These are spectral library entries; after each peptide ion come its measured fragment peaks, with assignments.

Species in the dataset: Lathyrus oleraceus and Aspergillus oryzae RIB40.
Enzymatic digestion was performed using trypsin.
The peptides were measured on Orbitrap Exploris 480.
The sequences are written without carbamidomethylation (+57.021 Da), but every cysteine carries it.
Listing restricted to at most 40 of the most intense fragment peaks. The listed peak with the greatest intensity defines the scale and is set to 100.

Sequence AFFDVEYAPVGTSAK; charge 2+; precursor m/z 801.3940
(676.380 100%)  (789.463 54%)  (442.277 50%)
(299.172 49%)  (513.314 48%)  (936.499 34%)
(872.501 32%)  (659.373 28%) [y7]  (143.118 24%)
(120.081 24%) [F immonium]  (1022.518 21%) [y10]  (191.118 21%) [a2]
(893.472 18%) [y9]  (219.113 16%) [b2]  (171.113 16%)
(730.417 15%) [y8]  (175.119 13%)  (233.132 12%)
(1122.603 11%)  (1237.615 10%) [y12 13C]  (642.261 9%)
(1466.688 9%)  (1402.701 8%)  (1236.606 8%) [y12]
(527.244 8%)  (436.751 7%)  (1352.626 7%)
(641.326 7%)  (481.202 7%) [b4]  (136.076 7%) [Y immonium]
(425.252 7%)  (1121.584 7%) [y11]  (882.433 7%)
(412.255 7%)  (471.218 6%)  (1035.560 6%)
(850.433 6%)  (242.150 6%)  (185.091 6%)
(230.077 6%)
Reliability: 99%

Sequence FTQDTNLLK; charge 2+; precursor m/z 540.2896
(120.081 100%) [F immonium]  (221.128 51%) [a2]  (831.458 42%) [y7]
(703.403 40%) [y6]  (176.108 38%)  (159.092 36%)
(251.068 25%)  (173.129 23%)  (147.113 22%) [y1]
(932.508 22%) [y8]  (814.435 21%) [y7-17]  (612.219 18%)
(200.140 18%)  (237.123 18%)  (612.713 15%)
(644.213 15%)  (249.124 14%) [b2]  (878.489 14%)
(852.433 13%)  (588.378 13%) [y5]  (130.087 12%) [y1-17]
(815.452 12%)  (407.228 12%) [y7-18(2+)]  (595.318 11%)
(201.124 11%)  (555.241 11%)  (129.103 10%) [y1-18]
(130.065 10%)  (705.261 10%)  (120.066 10%)
(666.362 10%)  (427.716 9%)  (260.197 9%) [y2]
(676.392 8%)  (265.119 8%)  (230.114 8%) [internal TQ]
(373.283 7%) [y3]  (136.076 7%)  (737.254 7%)
(231.114 7%) [b2-18]
Reliability: 99%